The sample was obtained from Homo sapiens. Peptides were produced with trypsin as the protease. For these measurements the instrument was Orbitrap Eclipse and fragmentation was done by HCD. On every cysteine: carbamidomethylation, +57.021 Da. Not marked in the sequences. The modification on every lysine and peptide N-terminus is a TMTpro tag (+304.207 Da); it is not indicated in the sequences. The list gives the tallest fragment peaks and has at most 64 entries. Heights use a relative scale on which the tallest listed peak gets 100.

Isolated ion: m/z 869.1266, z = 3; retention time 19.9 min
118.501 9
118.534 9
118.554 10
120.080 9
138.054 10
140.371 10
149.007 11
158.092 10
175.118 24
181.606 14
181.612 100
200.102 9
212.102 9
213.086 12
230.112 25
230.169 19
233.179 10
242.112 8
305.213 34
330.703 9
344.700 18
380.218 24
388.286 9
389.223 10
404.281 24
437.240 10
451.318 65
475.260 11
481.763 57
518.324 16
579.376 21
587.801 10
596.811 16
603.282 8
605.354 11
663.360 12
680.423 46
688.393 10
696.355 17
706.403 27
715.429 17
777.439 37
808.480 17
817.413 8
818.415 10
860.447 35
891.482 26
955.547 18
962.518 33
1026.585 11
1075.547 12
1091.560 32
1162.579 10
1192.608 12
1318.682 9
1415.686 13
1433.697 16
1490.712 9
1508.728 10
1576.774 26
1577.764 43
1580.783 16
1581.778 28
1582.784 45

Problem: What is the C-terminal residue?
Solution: Residue: lysine (K).

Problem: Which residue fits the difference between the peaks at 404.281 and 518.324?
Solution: The difference is 114.043, which corresponds to asparagine (N), residue mass 114.043.

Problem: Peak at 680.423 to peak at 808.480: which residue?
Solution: Measured gap 128.057 versus residue mass 128.059: a match to glutamine (Q).

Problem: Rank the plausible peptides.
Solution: VNSTANAETQATSAFQTQK
Confidence: very strong

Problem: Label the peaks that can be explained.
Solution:
y1	451.318
y3	680.423
b5	777.439
whole tag	305.213
b7	962.518
b8	1091.560
b4	706.403
b6	891.482
b1	404.281
y2	579.376
y5	955.547
y4	808.480
b2	518.324
b9	1192.608
y6	1026.585
b3	605.354
b4-18	688.393
immonium F	120.080

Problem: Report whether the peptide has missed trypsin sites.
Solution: It has none.

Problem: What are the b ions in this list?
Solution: b1, b2, b3, b4, b5, b6, b7, b8 and b9.